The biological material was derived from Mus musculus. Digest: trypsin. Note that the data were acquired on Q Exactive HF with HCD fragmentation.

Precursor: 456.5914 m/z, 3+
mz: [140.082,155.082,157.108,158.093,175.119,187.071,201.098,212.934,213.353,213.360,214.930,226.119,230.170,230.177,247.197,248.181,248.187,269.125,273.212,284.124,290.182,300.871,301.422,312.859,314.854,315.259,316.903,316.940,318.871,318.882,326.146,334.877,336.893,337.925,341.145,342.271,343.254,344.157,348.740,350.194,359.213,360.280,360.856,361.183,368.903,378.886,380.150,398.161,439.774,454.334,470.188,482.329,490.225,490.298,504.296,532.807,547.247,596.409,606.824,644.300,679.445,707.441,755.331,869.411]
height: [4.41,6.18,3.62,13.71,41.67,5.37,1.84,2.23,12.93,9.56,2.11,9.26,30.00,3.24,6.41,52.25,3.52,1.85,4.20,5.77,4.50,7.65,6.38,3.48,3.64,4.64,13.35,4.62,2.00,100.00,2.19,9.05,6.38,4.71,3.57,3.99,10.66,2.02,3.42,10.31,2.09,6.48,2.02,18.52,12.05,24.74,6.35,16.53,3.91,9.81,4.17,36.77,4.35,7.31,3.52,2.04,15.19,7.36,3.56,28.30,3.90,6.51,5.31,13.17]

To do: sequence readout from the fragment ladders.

The precursor m/z of 456.5914 at charge 3+ translates to a neutral mass of 1366.752 Da.

y ladder from the C-terminus, baseline water + proton = 19.018:
y1 175.119: +156.101 = R
y 361.183: +186.064 = a gap consistent with W, or A + D, or E + G
y 490.225: +129.042 = E
y 547.247: +57.022 = G
y 644.300: +97.053 = P
y 869.411: +225.111 = a gap consistent with P + Q
From the last y ion to the whole peptide (MH+): 498.35 = a gap consistent with L/I + R, after taking off the terminal +229.16

b ladder, starting at 1.007 for a proton, read from the N-terminus:
b1 343.254: +342.247 = L/I with the terminal +229.16
b3 596.409: +253.155 = a gap consistent with P + R

Across the two ladders, b 343.254 to the complement of y 869.411: 156.10 = R
Across the two ladders, b 596.409 to the complement of y 869.411: 97.05 = P
Across the two ladders, b 596.409 to the complement of y 644.300: 128.06 = Q

The steps fix (tmt)-LRPQPGE[186.064]R, where a mass stands for residues that they leave open. Read L as L or I.

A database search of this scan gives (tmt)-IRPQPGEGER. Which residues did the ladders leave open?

GE accounts for the 186.064 gap (calc. 186.064).
Peptide mass: 1366.752 Da (calculated).

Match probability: 0.99
Fragment matches: 157.108 [y1-H2O] | 158.093 [y1-NH3] | 175.119 [y1] | 230.170 [tag ion] | 284.124 [int PGE] | 315.259 [a1] | 341.145 [int PGEG] | 343.254 [b1] | 344.157 [y3-NH3] | 361.183 [y3] | 439.774 [b6²⁺] | 470.188 [int PGEGE] | 482.329 [b2-NH3] | 490.225 [y4] | 504.296 [b7²⁺] | 532.807 [b8²⁺] | 547.247 [y5] | 596.409 [b3] | 644.300 [y6] | 707.441 [b4-NH3] | 755.331 [y7-NH3] | 869.411 [y8]